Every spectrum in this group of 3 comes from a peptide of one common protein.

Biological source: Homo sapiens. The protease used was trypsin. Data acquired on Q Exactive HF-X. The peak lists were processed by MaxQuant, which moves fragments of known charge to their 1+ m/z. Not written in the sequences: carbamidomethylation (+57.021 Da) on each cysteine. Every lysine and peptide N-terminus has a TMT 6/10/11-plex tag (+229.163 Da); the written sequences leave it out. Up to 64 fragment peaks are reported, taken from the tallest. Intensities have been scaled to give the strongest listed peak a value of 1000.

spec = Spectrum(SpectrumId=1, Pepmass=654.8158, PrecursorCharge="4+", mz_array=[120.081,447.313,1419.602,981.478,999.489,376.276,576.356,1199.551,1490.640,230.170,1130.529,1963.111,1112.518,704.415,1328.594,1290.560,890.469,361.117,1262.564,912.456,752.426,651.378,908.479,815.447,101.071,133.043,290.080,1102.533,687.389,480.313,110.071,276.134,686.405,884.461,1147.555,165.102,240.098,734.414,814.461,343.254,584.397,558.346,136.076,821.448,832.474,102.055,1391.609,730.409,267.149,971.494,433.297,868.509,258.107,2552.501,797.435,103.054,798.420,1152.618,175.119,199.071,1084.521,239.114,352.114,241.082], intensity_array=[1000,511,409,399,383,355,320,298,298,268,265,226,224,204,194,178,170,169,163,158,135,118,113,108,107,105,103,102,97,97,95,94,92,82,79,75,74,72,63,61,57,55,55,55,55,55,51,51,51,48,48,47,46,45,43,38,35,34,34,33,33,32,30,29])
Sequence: IHGNTCSMCEAFFQQEAK 99%
Peak assignments:
- 376.276: y1 +K
- 447.313: y2 +A
- 576.356: y3 +E
- 704.415: y4 +Q
- 832.474: y5 +Q
- 343.254: b1 +I
- 480.313: b2 +H
- 651.378: b4 +GN
- 752.426: b5 +T
- 912.456: b6 +C
- 999.489: b7 +S
- 1130.529: b8 +M
- 1290.560: b9 +C
- 1419.602: b10 +E
- 1490.640: b11 +A
- 558.346: y3-H2O
- 686.405: y4-H2O
- 687.389: y4-NH3
- 814.461: y5-H2O
- 815.447: y5-NH3
- 734.414: b5-H2O
- 981.478: b7-H2O
- 1112.518: b8-H2O
- 884.461: a6
- 971.494: a7
- 1102.533: a8
- 1262.564: a9
- 1391.609: a10
- 240.098: internal QE-H2O
- 258.107: internal QE
- 276.134: internal FQ
- 290.080: internal CE
- 361.117: internal CEA
- 101.071: immonium Q
- 102.055: immonium E
- 110.071: immonium H
- 120.081: immonium F
- 133.043: immonium C(cam)
- 230.170: tag ion

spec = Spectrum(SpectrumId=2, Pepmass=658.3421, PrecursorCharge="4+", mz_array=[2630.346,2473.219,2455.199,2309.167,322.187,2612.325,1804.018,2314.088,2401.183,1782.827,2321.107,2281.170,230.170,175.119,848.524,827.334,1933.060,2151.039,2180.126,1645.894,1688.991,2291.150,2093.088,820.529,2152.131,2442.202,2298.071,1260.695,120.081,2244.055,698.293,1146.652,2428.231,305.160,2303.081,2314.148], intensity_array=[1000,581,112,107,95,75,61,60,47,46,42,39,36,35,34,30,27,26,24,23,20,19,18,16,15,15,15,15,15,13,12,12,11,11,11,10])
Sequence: SSSKPSNNAKDECSEFR 99%
Peak assignments:
- 175.119: y1 +R
- 322.187: y2 +F
- 698.293: y5 +CSE
- 827.334: y6 +E
- 1782.827: y13
- 2314.148: y16 +SSK
- 848.524: b4
- 1146.652: b7 +PSN
- 1260.695: b8 +N
- 1688.991: b10 +AK
- 1804.018: b11 +D
- 1933.060: b12 +E
- 2093.088: b13 +C
- 2180.126: b14 +S
- 2309.167: b15 +E
- 305.160: y2-NH3
- 2291.150: b15-H2O
- 820.529: a4
- 2152.131: a14
- 2281.170: a15
- 2630.346: p
- 120.081: immonium F
- 230.170: tag ion

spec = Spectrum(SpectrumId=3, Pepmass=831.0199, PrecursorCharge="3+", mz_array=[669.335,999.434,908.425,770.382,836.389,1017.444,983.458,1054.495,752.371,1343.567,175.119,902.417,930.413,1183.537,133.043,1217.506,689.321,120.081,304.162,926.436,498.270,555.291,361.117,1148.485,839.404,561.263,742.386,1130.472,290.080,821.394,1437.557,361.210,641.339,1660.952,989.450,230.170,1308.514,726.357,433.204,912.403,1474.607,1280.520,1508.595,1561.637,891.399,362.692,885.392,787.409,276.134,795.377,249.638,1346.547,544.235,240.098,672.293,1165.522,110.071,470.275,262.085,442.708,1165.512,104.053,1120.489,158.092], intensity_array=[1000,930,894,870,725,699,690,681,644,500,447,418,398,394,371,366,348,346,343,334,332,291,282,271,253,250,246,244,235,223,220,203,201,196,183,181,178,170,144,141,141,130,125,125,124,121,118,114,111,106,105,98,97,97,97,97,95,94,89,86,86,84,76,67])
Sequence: MHGNTCSMCEAFFQQEER 99%
Peak assignments:
- 175.119: y1 +R
- 304.162: y2 +E
- 433.204: y3 +E
- 561.263: y4 +Q
- 689.321: y5 +Q
- 836.389: y6 +F
- 983.458: y7 +F
- 1054.495: y8 +A
- 1183.537: y9 +E
- 1343.567: y10 +C
- 672.293: y10++
- 1474.607: y11 +M
- 1561.637: y12 +S
- 361.210: b1 +M
- 498.270: b2 +H
- 249.638: b2++
- 555.291: b3 +G
- 669.335: b4 +N
- 770.382: b5 +T
- 930.413: b6 +C
- 1017.444: b7 +S
- 1148.485: b8 +M
- 1308.514: b9 +C
- 1437.557: b10 +E
- 1508.595: b11 +A
- 158.092: y1-NH3
- 544.235: y4-NH3
- 1165.522: y9-H2O
- 752.371: b5-H2O
- 912.403: b6-H2O
- 999.434: b7-H2O
- 1130.472: b8-H2O
- 470.275: a2
- 641.339: a4
- 742.386: a5
- 902.417: a6
- 989.450: a7
- 1120.489: a8
- 1280.520: a9
- 262.085: internal TC
- 276.134: internal FQ
- 290.080: internal CE
- 361.117: internal CEA
- 104.053: immonium M
- 110.071: immonium H
- 120.081: immonium F
- 133.043: immonium C(cam)
- 230.170: tag ion

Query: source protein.
Serine protease inhibitor Kazal-type 5 (SPINK5, Q9NQ38).

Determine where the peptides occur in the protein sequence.
MHGNTCSMCEAFFQQEER (465-482), IHGNTCSMCEAFFQQEAK (595-612), SSSKPSNNAKDECSEFR (904-920).

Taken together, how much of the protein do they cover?
53 of the 1064 residues, or 5%.